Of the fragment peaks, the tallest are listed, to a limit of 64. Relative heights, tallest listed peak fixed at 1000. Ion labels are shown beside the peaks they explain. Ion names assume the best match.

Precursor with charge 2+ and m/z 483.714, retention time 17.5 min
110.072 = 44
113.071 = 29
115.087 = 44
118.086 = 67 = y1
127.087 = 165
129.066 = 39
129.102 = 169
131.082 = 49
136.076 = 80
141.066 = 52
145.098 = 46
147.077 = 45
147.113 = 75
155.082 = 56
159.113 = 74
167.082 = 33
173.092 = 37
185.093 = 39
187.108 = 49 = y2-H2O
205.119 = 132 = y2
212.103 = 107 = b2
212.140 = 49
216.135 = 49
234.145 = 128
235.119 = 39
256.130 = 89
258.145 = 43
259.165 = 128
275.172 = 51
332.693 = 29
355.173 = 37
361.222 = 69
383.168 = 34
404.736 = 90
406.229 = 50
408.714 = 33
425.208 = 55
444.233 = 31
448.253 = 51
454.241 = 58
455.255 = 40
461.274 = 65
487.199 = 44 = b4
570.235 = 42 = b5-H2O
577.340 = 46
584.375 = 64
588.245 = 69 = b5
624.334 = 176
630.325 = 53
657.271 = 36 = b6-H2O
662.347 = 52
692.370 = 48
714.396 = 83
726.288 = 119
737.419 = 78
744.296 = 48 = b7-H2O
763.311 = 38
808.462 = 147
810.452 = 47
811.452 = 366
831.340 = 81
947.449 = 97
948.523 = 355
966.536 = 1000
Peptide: NPM(ox)QTSSSV
Confidence: probable, 90%
Modifications: oxidation on M3
Molecular formula: C37H63N11O17S
Intensity explained: 10%
Backbone bonds with an ion: 5 of 8
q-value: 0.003
Precursor neutral mass: 965.413 Da
Residues the ladder does not order: N1-P2, M3-Q4

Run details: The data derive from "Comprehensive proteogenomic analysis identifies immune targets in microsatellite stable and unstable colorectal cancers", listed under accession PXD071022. Sample organism: Homo sapiens. Recorded for this sample: material: primary tumor tissue (colon); clinical group: gastrointestinal stromal tumor; extract: HLA class I peptides (W6/32 immunoprecipitation). No protease digestion was performed before the peptides were measured. Instrument for these spectra: Orbitrap Ascend.